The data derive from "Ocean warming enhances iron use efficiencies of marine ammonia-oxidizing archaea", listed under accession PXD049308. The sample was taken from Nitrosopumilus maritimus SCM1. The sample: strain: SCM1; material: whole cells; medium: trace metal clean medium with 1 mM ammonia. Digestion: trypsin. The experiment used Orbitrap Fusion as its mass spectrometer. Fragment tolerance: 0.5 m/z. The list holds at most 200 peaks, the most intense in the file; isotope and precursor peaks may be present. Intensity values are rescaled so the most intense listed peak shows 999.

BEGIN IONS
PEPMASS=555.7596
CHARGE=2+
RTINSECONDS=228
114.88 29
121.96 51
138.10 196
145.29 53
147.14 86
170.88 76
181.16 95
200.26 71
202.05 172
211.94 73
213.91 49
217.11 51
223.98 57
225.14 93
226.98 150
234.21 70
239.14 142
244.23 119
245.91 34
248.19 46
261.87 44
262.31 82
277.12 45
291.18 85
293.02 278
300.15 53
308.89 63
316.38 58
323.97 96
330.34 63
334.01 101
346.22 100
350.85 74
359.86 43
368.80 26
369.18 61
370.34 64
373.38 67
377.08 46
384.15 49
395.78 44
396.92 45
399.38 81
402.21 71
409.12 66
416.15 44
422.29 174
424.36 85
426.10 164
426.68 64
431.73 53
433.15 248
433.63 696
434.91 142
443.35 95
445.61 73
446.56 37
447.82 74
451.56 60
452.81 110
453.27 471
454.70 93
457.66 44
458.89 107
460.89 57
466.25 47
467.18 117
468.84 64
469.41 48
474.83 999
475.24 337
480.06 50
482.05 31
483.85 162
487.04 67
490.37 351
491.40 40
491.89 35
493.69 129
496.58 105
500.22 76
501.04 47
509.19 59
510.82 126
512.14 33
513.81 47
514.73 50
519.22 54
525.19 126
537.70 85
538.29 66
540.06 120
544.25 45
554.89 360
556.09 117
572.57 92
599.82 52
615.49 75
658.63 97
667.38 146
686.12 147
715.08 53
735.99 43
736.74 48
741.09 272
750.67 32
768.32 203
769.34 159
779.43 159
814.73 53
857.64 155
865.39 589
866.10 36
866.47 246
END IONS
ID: GSTPTMNSTSK
Estimated confidence: almost certain
Mass error: +2.1 ppm; Bonds covered: 7 of 10; Protein match: Small ribosomal subunit protein uS5 (Nmar_0399, A9A596); Neutral mass: 1109.505 Da
Matched peaks: y1 = 147.14 | y2 = 234.21 | y4 = 422.29 | y8++ = 433.63 | y9-H2O++ = 474.83 | y9++ = 483.85 | y6 = 667.38 | y7 = 768.32 | y8 = 865.39